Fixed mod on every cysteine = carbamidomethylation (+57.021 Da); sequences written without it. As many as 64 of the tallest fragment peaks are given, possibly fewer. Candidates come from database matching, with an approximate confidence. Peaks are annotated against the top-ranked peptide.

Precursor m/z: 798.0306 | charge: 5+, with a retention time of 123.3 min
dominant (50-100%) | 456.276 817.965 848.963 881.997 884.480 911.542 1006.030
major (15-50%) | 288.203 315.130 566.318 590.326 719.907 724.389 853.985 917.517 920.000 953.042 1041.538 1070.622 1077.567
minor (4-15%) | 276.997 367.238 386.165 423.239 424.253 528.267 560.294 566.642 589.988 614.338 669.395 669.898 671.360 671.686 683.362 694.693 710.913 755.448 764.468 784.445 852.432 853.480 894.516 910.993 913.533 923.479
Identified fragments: 288.203 y2, 315.130 internal AAGD, 367.238 internal APVV, 423.239 b4, 456.276 y7++, 560.294 b5, 566.318 b15+++, 589.988 b16+++, 590.326 b16+++ isotope, 669.395 b12++, 669.898 b12++ isotope, 694.693 b20+++, 710.913 b13-H2O++, 784.445 b14++, 817.965 y14++, 848.963 b15++, 853.480 y15++, 853.985 y15++ isotope, 881.997 y16++, 884.480 b16++, 894.516 y7-NH3, 910.993 b17-H2O++, 911.542 y7, 917.517 y17++, 920.000 b17++, 953.042 y18++, 1006.030 b19++, 1041.538 b20++, 1070.622 b9
Interpretation: TALHHQLLRPAVTEEAAGDAAAGAPVVALEDPRLQELR, probability 90%
Modifications: none
Monoisotopic mass: 3985.1134 Da
Error: +0.8 ppm
Cleavages seen: 16 of 37
Protein match: Uncharacterized protein (LtaPh_1503300, A0A640KHI2)
Location: 419-456
Observed mass: 3985.117 Da
Order not shown by the fragments: T1-H4, Q6-R9, P10-V12, T13-E14, G18-D19, P25-D31, P32-E36, L37-R38

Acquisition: The study's record names Leishmania tarentolae and Trypanosoma cruzi cruzi. Digestion enzyme: trypsin. These are HCD spectra acquired on Q Exactive.